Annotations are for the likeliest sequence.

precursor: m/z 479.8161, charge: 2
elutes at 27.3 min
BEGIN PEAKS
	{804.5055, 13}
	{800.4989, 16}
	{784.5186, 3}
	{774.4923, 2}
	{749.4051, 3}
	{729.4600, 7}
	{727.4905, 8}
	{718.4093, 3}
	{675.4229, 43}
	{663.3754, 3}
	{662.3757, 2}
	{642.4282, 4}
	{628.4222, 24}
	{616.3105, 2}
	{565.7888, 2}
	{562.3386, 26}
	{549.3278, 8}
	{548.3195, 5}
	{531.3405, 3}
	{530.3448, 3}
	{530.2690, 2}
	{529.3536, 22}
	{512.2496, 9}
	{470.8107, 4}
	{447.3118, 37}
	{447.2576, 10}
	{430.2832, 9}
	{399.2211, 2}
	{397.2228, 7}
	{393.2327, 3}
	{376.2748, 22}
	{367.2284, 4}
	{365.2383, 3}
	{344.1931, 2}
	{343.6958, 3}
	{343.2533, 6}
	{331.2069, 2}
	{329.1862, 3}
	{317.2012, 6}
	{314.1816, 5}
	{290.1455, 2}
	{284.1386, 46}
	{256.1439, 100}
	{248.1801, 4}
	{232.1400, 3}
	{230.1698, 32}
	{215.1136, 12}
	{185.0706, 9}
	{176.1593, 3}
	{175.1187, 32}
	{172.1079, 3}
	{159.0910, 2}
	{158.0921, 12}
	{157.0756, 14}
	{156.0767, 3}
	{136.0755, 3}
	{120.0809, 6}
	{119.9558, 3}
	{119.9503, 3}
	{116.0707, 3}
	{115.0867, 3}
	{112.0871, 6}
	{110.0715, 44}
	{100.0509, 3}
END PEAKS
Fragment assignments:
112.0871 → imm R-NH3
158.0921 → y1-NH3
175.1187 → y1
215.1136 → y2-NH3
230.1698 → whole tag
232.1400 → y2
314.1816 → y3-NH3
317.2012 → b1
331.2069 → y3
430.2832 → b2
470.8107 → p-H2O(2+)
529.3536 → b3
628.4222 → b4
642.4282 → y6
727.4905 → b5
784.5186 → b6
Best hit: (tmt)-SLVVVGR 0.98
Mods: a TMT 6/10/11-plex tag on the N-terminus; Mass error: +0.3 ppm; Matched intensity: 27%; Protein match: CoA protein activase (DQK91_20115, A0A6P1ZAP5); Residues: 876-882; Protein's organism: Oceanidesulfovibrio marinus; Neutral mass: 957.618 Da

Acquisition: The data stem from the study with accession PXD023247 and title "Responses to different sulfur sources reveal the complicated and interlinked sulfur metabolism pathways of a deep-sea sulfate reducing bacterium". Organism(s): Oceanidesulfovibrio marinus. Recorded for this sample: run type: fraction series; strain: CS1; material: cells. The sample was digested using trypsin. MS/MS on Q Exactive Plus, fragmentation by HCD.